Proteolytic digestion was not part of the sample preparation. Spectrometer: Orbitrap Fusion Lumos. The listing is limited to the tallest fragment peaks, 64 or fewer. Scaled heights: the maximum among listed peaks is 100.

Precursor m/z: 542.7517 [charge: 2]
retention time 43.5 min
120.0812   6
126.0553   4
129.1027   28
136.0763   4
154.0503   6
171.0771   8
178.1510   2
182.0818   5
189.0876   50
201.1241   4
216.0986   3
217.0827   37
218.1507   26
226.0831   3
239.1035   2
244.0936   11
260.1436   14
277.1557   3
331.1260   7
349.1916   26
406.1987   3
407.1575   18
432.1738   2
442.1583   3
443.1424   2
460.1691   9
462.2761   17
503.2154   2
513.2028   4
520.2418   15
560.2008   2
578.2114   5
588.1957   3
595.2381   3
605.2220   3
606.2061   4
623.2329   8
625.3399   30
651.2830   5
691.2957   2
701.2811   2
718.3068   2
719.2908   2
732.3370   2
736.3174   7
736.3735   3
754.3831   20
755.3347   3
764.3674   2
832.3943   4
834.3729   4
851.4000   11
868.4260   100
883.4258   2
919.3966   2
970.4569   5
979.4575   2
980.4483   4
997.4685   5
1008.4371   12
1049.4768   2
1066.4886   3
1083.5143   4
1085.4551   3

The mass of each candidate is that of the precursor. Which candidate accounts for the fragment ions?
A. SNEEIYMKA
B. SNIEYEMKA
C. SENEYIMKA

The answer is C. Ion types: b and y; matched: 9 for A, 5 for B and 12 for C.

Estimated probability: 99%
Labelled peaks: 136.08 -> imm. Y; 189.09 -> a2+; 201.12 -> y2-NH3+; 216.10 -> EN-CO internal; 217.08 -> b2+; 218.15 -> y2+; 226.08 -> EN-H2O internal; 244.09 -> EN internal; 260.14 -> MK internal; 277.16 -> YI internal; 331.13 -> b3+; 349.19 -> y3+; 406.20 -> EYI internal; 407.16 -> NEY internal; 432.17 -> a4+; 442.16 -> b4-H2O+; 443.14 -> b4-NH3+; 460.17 -> b4+; 462.28 -> y4+; 520.24 -> NEYI internal; 595.24 -> a5+; 605.22 -> b5-H2O+; 606.21 -> b5-NH3+; 623.23 -> b5+; 625.34 -> y5+; 718.31 -> b6-H2O+; 719.29 -> b6-NH3+; 736.32 -> b6+; 736.37 -> y6-H2O+; 754.38 -> y6+; 851.40 -> y7-NH3+; 868.43 -> y7+; 979.46 -> y8-H2O+; 980.45 -> y8-NH3+; 997.47 -> y8+